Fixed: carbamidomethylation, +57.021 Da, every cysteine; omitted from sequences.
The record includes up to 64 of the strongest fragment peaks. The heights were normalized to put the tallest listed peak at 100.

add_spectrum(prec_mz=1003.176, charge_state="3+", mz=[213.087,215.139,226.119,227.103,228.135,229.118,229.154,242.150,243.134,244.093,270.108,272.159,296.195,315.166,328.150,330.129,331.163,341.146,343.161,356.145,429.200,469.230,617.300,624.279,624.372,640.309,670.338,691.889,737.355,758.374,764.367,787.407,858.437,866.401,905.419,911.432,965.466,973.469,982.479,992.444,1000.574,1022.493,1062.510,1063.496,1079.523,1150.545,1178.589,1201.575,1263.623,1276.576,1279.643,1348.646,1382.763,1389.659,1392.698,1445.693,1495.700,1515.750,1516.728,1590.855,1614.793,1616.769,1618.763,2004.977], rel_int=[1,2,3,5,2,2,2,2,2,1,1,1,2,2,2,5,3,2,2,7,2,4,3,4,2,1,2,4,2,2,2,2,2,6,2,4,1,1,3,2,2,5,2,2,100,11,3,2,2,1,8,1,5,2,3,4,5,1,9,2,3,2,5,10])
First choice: SLAEDFAEQPIKDAVITVPAFFNQAER at M+1
Assignment confidence: 0.90
Modified residues: none; Molecular formula: C136H208N34O43; Monoisotopic mass: 3005.5135 Da; Bond coverage: 11 of 26; Neutral mass: 3006.506 Da (M+1 peak); Residues whose order the peaks leave open: S1-A3, E4-I11, K12-A14, N23-R27
Interpreted peaks:
1079.523: y9
1279.643: y11
911.432: y7
1178.589: y10
1614.793: b15
226.119: internal QP
982.479: y8
1392.698: y12
617.300: y5
764.367: y6
429.200: internal LAED
1062.510: y9-NH3
215.139: internal IT
1201.575: b11
1063.496: y9-NH3 isotope
624.372: internal PIKDAV
315.166: internal KDA
758.374: b14++
272.159: b3
1515.750: b14

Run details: Source organism: Mus musculus. The sample: strain: NOD; material: pancreatic islets. The enzyme used for digestion was trypsin. Measured on timsTOF. These are deconvoluted peaks, so an ion of higher charge, the precursor included, can appear at its 1+ m/z.